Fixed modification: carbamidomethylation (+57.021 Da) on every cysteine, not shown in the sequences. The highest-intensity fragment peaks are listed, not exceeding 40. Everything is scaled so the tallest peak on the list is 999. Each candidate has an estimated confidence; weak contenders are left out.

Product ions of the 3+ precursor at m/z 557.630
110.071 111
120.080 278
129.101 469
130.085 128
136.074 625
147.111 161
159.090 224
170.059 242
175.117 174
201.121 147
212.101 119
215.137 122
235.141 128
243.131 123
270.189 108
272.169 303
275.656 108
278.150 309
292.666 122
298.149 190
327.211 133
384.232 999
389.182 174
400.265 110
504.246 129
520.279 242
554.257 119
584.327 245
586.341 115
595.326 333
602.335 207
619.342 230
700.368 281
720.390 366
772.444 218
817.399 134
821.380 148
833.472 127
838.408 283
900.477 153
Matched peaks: {"147.11": "y(1) +K", "278.15": "y(2) +M", "520.28": "y(4) +LE", "619.34": "y(5) +V", "720.39": "y(6) +T", "833.47": "y(7) +L", "270.19": "b(2) +RL", "327.21": "b(3) +G", "384.23": "b(4) +G", "595.33": "b(6) +PN", "838.41": "b(8) +QD", "129.10": "y(1)-H2O", "130.09": "y(1)-NH3", "389.18": "y(3)-H2O", "821.38": "b(8)-NH3", "201.12": "int. TV", "212.10": "int. PN", "215.14": "int. LT", "243.13": "int. LE"}
ID: RLGGPNQDLTVLEMK
Match probability: 0.99
Modified residues: none
Theoretical neutral mass: 1669.8821 Da
Protein's organism: Homo sapiens
Measured neutral mass: 1669.868 Da
Order not shown by the fragments: R1-L2, P5-N6, Q7-D8, L12-E13

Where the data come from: The sample material stems from Homo sapiens. MS/MS fragmentation: HCD.